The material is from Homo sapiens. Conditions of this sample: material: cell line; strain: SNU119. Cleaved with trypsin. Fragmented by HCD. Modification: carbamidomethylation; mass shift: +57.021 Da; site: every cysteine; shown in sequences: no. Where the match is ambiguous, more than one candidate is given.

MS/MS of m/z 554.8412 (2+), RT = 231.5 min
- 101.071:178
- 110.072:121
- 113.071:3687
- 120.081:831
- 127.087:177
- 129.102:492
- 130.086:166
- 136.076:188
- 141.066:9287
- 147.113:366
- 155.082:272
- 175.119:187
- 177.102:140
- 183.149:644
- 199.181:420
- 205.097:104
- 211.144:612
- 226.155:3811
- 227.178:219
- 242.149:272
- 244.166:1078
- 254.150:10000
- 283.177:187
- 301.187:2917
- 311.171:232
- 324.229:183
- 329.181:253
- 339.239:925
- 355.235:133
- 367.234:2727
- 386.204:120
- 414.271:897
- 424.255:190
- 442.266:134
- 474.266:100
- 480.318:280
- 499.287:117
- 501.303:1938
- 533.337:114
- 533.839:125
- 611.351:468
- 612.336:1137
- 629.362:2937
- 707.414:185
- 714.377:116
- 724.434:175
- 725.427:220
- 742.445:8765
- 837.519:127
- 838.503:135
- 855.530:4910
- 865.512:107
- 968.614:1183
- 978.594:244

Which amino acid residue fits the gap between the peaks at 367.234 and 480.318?
Between the peaks lies a gap of 113.084, matching leucine or isoleucine (L/I), for which the residue mass is 113.084.

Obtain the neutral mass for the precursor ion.
1107.668 Da, obtained as 2 × (m/z − 1.00728).

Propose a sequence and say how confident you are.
{"(+43.01)-PLILQSLGPK": "99%"}

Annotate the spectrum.
101.071 imm(Q), 113.071 a1+, 127.087 internal-GP-CO, 129.102 y1-H2O+, 130.086 y1-NH3+, 141.066 b1+, 147.113 y1+, 155.082 internal-GP, 226.155 a2+, 242.149 y5-H2O++, 244.166 y2+, 254.150 b2+, 283.177 y3-H2O+, 301.187 y3+, 311.171 internal-LQS-H2O, 329.181 internal-LQS, 339.239 a3+, 355.235 internal-ILQ, 367.234 b3+, 386.204 internal-QSLG, 414.271 y4+, 442.266 internal-ILQS, 480.318 b4+, 501.303 y5+, 611.351 y6-H2O+, 612.336 y6-NH3+, 629.362 y6+, 724.434 y7-H2O+, 742.445 y7+, 837.519 y8-H2O+, 838.503 y8-NH3+, 855.530 y8+, 865.512 b8+, 968.614 y9+

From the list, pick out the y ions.
y1, y2, y3, y4, y5, y6, y7, y8 and y9.